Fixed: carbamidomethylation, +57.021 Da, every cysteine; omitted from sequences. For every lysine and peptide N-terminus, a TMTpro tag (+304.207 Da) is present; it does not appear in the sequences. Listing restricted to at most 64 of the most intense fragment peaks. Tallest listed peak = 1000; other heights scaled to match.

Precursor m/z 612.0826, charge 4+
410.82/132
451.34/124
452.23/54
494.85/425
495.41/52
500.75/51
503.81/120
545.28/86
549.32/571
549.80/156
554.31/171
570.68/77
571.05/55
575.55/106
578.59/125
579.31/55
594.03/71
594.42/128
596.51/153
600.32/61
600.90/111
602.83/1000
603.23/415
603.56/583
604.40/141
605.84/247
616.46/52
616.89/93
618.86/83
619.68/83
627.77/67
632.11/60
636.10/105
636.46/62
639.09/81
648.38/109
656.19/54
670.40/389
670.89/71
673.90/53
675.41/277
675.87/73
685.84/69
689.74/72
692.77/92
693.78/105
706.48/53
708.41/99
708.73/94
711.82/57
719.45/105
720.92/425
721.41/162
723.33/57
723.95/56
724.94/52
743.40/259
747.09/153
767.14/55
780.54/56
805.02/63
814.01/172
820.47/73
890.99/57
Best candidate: none found
Precursor neutral mass: 2444.301 Da

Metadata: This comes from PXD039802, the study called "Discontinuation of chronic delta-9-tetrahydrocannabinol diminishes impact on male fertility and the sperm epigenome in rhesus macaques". Derived from Macaca mulatta. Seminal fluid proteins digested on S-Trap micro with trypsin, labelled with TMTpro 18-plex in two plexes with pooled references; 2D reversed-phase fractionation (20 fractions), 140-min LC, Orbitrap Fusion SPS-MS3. Experimental condition: run type: fraction series; material: seminal fluid; mixed conditions: pre-THC, moderate THC, heavy THC and post-discontinuation samples plus pooled reference. Digestion of the proteins employed trypsin. Which instrument? Orbitrap Fusion. Fragment masses are of low resolution, good to about 0.5 m/z.